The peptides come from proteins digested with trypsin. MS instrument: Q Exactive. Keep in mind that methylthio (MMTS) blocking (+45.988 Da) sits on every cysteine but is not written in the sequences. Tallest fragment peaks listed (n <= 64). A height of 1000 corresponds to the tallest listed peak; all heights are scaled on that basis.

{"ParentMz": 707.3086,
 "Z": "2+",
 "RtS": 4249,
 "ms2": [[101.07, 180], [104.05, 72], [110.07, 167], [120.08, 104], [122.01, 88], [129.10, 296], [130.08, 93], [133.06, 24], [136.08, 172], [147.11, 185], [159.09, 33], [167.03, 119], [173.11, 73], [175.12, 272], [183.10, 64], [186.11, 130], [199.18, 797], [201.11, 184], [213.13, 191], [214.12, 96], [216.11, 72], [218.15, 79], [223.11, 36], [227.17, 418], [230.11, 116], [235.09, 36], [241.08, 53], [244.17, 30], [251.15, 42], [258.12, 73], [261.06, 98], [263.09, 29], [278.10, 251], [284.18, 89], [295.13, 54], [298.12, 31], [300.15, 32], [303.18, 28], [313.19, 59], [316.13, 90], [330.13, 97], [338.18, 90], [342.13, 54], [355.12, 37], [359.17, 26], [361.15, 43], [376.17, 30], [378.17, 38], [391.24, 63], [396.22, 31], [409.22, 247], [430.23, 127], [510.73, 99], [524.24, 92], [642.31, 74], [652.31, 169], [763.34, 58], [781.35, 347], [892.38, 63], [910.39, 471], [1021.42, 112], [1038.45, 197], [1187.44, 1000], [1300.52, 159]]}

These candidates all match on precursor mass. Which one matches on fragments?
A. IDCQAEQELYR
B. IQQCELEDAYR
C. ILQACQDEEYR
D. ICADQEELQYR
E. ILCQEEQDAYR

ILCQEEQDAYR, listed as E. Matched b and y ions: 3 for A, 5 for B, 5 for C, 4 for D and 12 for E.

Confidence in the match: firm
Fragment assignments: 101.07 -> Imm-Q; 136.08 -> Imm-Y; 175.12 -> y1; 199.18 -> a2; 227.17 -> b2; 235.09 -> internal LC-CO; 263.09 -> internal LC; 338.18 -> y2; 376.17 -> b3; 409.22 -> y3; 510.73 -> y8-H2O++; 524.24 -> y4; 652.31 -> y5; 763.34 -> y6-H2O; 781.35 -> y6; 892.38 -> y7-H2O; 910.39 -> y7; 1021.42 -> y8-NH3; 1038.45 -> y8; 1187.44 -> y9; 1300.52 -> y10